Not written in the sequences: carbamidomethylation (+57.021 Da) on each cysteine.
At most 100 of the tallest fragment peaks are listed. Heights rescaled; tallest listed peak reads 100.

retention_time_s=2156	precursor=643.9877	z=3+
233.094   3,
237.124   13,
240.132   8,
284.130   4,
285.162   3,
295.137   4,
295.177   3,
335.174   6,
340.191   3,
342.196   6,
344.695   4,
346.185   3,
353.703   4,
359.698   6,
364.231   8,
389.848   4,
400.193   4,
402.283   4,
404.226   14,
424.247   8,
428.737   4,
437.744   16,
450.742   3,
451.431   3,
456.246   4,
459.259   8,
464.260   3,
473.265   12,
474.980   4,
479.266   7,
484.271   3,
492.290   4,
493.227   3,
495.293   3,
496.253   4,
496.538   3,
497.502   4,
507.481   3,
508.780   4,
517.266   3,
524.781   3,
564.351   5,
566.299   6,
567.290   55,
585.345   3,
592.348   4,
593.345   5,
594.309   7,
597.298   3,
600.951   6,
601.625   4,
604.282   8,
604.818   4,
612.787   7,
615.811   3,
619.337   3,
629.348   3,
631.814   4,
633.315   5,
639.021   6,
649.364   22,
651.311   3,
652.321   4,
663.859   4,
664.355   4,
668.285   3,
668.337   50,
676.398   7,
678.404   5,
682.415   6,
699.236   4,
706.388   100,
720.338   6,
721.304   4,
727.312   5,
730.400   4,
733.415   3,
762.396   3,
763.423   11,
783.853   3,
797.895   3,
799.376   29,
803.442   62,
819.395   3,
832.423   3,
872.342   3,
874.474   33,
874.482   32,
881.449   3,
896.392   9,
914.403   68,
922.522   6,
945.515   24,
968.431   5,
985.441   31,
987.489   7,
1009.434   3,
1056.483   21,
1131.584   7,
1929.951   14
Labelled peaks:
| m/z | ion |
|---|---|
| 404.226 | y3 +TQR |
| 567.290 | y4 +Y |
| 668.337 | y5 +T |
| 799.376 | y6 +M |
| 400.193 | y6^2+ |
| 914.403 | y7 +D |
| 985.441 | y8 +A |
| 493.227 | y8^2+ |
| 1056.483 | y9 +A |
| 612.787 | y11^2+ +PA |
| 783.853 | y15^2+ |
| 364.231 | b3 +IHI |
| 479.266 | b4 +D |
| 240.132 | b4^2+ |
| 592.348 | b5 +L |
| 649.364 | b6 +G |
| 706.388 | b7 +G |
| 353.703 | b7^2+ |
| 803.442 | b8 +P |
| 874.474 | b9 +A |
| 437.744 | b9^2+ |
| 945.515 | b10 +A |
| 473.265 | b10^2+ |
| 508.780 | b11^2+ +A |
| 1131.584 | b12 +D |
| 566.299 | b12^2+ |
| 631.814 | b13^2+ +M |
| 651.311 | y5-17 |
| 896.392 | y7-18 |
| 968.431 | y8-17 |
| 604.282 | y11-17^2+ |
| 344.695 | b7-18^2+ |
| 428.737 | b9-18^2+ |
| 464.260 | b10-18^2+ |
| 564.351 | a5 |
| 1929.951 | precursor |
| 233.094 | internal-MT |
Potential peptides:
  IHIDLGGPAAADMTYTQR, 0.99
PTMs: none | Molecular formula: C83H132N24O27S | Calculated monoisotopic mass: 1928.9414 Da | Error: -0.1 ppm | Explained intensity: 68% | Cleavages seen: 13 of 17 | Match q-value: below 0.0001 | Protein: Glycerophosphotransferase-related protein (CCNA_01225, A0A0H3C7F6) | Residues: 256-273 | Species: Caulobacter vibrioides | Observed mass: 1928.941 Da | Order taken from the database: I1-I3, T16-R18

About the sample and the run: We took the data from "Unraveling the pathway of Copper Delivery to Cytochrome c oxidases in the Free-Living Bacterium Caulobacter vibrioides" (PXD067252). organism=Caulobacter vibrioides NA1000. Sample details: strain: NA1000; material: whole cells. Proteins were digested with trypsin. MS used: timsTOF Pro.